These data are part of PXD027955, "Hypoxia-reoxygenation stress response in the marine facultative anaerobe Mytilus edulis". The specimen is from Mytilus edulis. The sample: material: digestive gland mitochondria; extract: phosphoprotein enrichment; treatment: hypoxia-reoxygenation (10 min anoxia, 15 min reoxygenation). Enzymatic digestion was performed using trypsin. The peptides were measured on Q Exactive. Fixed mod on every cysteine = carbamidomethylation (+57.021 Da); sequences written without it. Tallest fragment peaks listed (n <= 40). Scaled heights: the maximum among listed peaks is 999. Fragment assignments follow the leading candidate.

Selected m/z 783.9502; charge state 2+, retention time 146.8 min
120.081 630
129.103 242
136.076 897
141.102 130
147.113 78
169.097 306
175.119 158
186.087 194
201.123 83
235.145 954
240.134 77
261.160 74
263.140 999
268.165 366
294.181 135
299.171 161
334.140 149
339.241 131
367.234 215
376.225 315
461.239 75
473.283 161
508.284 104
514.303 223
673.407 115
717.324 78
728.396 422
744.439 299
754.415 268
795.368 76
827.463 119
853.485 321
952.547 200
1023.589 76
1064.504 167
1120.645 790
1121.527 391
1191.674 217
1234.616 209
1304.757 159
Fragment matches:
immonium F: 120.081
y1-H2O: 129.103
immonium Y: 136.076
internal-AP-CO: 141.102
y1: 147.113
internal-AP: 169.097
a2: 235.145
internal-APA: 240.134
b2: 263.140
internal-PAV: 268.165
y2: 294.181
internal-PAVV: 367.234
b3: 376.225
internal-VFVD: 461.239
y4: 508.284
internal-PAVVF: 514.303
y6: 754.415
y7: 853.485
y8: 952.547
y9: 1023.589
y10: 1120.645
y11: 1191.674
y12: 1304.757
Rank 1: YVLAPAVVFVDVFK
How sure: very high
Chemical formula: C79H119N15O18; Calculated mass: 1565.8858 Da; Intensity explained: 72%; Backbone bonds with an ion: 10 of 13; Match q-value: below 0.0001; Protein: Phosphonoacetaldehyde hydrolase (MEDL_19683, A0A8S3R7M8); Residues: 30-43; Precursor neutral mass: 1565.886 Da; Residues whose order the peaks leave open: Y1-V2, F9-V10, D11-V12